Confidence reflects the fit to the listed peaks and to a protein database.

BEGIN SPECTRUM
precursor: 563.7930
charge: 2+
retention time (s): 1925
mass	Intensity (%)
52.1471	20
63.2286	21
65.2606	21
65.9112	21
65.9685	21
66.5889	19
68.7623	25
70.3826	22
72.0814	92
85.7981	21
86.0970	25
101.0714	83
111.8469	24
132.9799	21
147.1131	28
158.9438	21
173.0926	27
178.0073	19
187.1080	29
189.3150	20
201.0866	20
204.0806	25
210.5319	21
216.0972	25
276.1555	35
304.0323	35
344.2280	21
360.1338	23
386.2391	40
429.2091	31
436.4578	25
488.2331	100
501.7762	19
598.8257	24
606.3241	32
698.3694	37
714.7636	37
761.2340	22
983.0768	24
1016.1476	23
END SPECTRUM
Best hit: VSQNPIPDEK (confidence 0.98)
PTMs: none; Formula: C48H79N13O18; Precursor mass error: +4.3 ppm; Intensity explained: 38%; Backbone bonds with an ion: 5 of 9; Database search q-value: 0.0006; Neutral mass: 1125.571 Da; Order taken from the database: V1-S2, Q3-N4, P5-I6, P7-D8
Matched peaks: 147.1131 is y1 | 276.1555 is y2 | 488.2331 is y4 | 698.3694 is y6 | 187.1080 is b2 | 429.2091 is b4 | 72.0814 is V immonium | 86.0970 is L/I immonium | 101.0714 is Q immonium

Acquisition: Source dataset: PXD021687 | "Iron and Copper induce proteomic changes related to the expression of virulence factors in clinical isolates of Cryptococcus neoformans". Organism: Cryptococcus neoformans VNI. Sample details: strain: clinical isolate 2807 (VNI); material: cytoplasmic protein extract of yeast cells; medium: minimal medium. Proteins were digested with trypsin. The mass spectrometer was Q Exactive HF.